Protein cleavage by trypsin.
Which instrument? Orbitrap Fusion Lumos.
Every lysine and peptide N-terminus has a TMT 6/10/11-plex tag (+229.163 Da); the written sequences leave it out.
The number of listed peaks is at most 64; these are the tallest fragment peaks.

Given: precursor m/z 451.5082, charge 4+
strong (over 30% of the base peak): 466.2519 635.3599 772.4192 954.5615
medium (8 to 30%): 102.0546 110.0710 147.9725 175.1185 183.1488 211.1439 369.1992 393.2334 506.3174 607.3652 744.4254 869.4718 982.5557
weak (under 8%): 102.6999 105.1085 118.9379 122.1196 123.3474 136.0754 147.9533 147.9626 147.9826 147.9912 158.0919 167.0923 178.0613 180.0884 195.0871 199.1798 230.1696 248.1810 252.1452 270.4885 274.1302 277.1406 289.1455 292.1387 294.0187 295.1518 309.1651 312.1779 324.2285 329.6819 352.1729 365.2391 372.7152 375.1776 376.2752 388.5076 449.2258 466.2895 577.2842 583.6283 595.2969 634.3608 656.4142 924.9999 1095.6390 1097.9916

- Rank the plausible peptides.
  YLEHPLLLEPGHR
Confidence: confident
Lower-ranked matches: none

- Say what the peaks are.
  immonium E 102.0546
immonium H 110.0710
immonium Y 136.0754
y(1)-NH3 158.0919
internal GH-CO 167.0923
y(1) 175.1185
internal PL-CO 183.1488
internal GH 195.0871
internal PL 211.1439
whole tag 230.1696
y(5)-H2O++ 289.1455
internal PGH 292.1387
y(2)-NH3 295.1518
y(2) 312.1779
internal PLL 324.2285
y(3)-NH3 352.1729
a(1) 365.2391
y(3) 369.1992
b(1) 393.2334
y(4)-NH3 449.2258
y(4) 466.2519
b(2) 506.3174
y(5)-H2O 577.2842
y(5) 595.2969
a(3) 607.3652
b(3) 635.3599
a(4) 744.4254
b(4) 772.4192
b(5) 869.4718
a(6) 954.5615
b(6) 982.5557
b(7) 1095.6390